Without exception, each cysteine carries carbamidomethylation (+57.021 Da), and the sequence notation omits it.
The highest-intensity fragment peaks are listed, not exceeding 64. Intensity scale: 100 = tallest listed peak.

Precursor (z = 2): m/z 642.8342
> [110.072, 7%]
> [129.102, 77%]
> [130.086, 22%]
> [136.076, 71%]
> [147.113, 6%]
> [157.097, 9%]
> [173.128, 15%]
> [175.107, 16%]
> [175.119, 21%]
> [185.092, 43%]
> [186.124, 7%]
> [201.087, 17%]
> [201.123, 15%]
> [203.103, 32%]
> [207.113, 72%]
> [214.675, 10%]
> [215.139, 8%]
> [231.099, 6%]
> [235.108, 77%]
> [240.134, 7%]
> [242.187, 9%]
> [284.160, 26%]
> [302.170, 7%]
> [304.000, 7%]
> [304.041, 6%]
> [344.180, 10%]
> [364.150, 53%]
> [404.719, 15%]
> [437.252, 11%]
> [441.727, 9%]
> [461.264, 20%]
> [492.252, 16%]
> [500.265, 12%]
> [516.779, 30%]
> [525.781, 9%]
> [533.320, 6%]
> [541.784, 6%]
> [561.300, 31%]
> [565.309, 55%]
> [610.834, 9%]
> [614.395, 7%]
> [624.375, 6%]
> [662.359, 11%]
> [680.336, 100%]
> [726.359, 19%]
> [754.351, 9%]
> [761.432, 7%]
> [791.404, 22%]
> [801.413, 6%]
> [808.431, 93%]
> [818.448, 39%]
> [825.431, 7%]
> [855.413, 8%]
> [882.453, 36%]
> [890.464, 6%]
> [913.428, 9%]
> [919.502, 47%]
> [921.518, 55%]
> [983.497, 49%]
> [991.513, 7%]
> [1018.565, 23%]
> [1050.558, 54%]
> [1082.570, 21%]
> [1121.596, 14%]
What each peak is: 136.076: imm(Y); 175.119: y1; 201.087: int AE; 207.113: a2; 235.108: b2; 242.187: int LK; 364.150: b3; 404.719: y6^2+; 437.252: y3; 461.264: y7^2+; 516.779: y8-18^2+; 525.781: y8^2+; 561.300: y9^2+; 565.309: y4; 680.336: y5; 791.404: y6-17; 808.431: y6; 921.518: y7; 1050.558: y8; 1121.596: y9
Best candidate: YAELKDQYVR
Confidence in the match: high, 99%
Explained intensity: 54%
Bonds covered: 8 of 9
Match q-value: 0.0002
Protein match: Protein GrpE (grpE, A0AAI8MKN9)
Protein's organism: Helicobacter cinaedi
Precursor neutral mass: 1283.654 Da

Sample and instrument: The sample was taken from Helicobacter cinaedi CCUG 18818 = ATCC BAA-847. Sample conditions: strain: ATCC BAA-847. The sample was digested using trypsin. Spectrometer: Q Exactive HF.